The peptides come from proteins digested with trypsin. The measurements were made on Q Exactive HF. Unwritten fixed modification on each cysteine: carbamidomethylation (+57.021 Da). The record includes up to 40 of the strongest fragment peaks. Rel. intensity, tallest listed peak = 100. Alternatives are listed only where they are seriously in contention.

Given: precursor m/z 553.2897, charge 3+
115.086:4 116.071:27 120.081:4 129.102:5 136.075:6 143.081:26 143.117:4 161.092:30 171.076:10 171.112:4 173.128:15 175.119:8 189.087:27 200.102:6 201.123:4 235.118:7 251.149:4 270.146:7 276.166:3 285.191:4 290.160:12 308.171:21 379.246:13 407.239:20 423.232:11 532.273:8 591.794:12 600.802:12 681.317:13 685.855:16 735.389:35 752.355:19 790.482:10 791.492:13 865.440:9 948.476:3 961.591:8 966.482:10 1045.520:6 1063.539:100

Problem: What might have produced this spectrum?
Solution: STVGIHPTIAEEFTR, very high, 99%

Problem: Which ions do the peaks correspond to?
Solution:
ion	m/z
imm(F)	120.081
GI-CO internal	143.117
a2	161.092
b2-H2O	171.076
GI internal	171.112
TV-CO internal	173.128
y1	175.119
b2	189.087
TV internal	201.123
HP internal	235.118
IH internal	251.149
b3-H2O	270.146
y2	276.166
GIH internal	308.171
VGIH internal	407.239
y3	423.232
y9++	532.273
y10-H2O++	591.794
y10++	600.802
y5	681.317
y12++	685.855
y13++	735.389
y6	752.355
y7	865.440
y8-H2O	948.476
y8	966.482
y9-H2O	1045.520
y9	1063.539

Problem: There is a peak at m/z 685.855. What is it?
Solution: Ion: y12++. m/z: 685.855. Corresponds to the last 12 residues (GIHPTIAEEFTR), charge 2+.